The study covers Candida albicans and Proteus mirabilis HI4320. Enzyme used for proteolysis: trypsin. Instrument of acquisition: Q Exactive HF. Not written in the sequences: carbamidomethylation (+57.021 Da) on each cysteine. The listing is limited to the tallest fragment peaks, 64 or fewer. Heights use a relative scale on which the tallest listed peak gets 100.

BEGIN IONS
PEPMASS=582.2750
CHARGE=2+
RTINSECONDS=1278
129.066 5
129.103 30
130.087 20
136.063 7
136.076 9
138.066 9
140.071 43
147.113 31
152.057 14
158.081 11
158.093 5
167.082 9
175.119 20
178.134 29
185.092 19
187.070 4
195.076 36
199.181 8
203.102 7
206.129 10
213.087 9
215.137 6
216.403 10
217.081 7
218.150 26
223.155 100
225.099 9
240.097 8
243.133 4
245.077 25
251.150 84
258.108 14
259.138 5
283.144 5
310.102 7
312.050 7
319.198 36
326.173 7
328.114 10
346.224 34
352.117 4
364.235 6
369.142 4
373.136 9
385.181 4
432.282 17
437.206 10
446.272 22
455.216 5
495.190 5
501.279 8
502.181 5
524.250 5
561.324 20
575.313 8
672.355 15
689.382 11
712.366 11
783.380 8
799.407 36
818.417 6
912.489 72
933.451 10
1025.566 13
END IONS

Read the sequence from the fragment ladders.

The precursor has m/z 582.2750 and charge 2+, which gives a neutral mass of 1162.535 Da.

Reading the y ions from the C-terminus, with water plus a proton (19.018) as the start:
y1 147.113: +128.095 = K
y2 218.150: +71.037 = A
y3 319.198: +101.048 = T
y4 432.282: +113.084 = L/I
y5 561.324: +129.042 = E
y6 689.382: +128.058 = Q
y7 818.417: +129.035 = E
y8 933.451: +115.034 = D
Gap between the last y ion and the whole peptide (MH+): 230.09 = a gap that may be E + T, or M + V (this step gives no order)

From these steps alone: <gap 230.09>DEQELTAK. L = Leu or Ile.

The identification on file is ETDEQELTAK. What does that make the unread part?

Gap 230.09 -> ET (230.090)
Total: 1162.535 Da calculated, 1162.535 Da from the precursor.

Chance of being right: 99%
Peak labels:
| m/z | ion |
|---|---|
| 147.113 | y1+ |
| 218.150 | y2+ |
| 319.198 | y3+ |
| 432.282 | y4+ |
| 561.324 | y5+ |
| 689.382 | y6+ |
| 818.417 | y7+ |
| 933.451 | y8+ |
| 129.103 | y1-H2O+ |
| 130.087 | y1-NH3+ |
| 672.355 | y6-NH3+ |
| 213.087 | b2-H2O+ |
| 328.114 | b3-H2O+ |
| 203.102 | a2+ |
| 373.136 | int DEQ |
| 502.181 | int DEQE |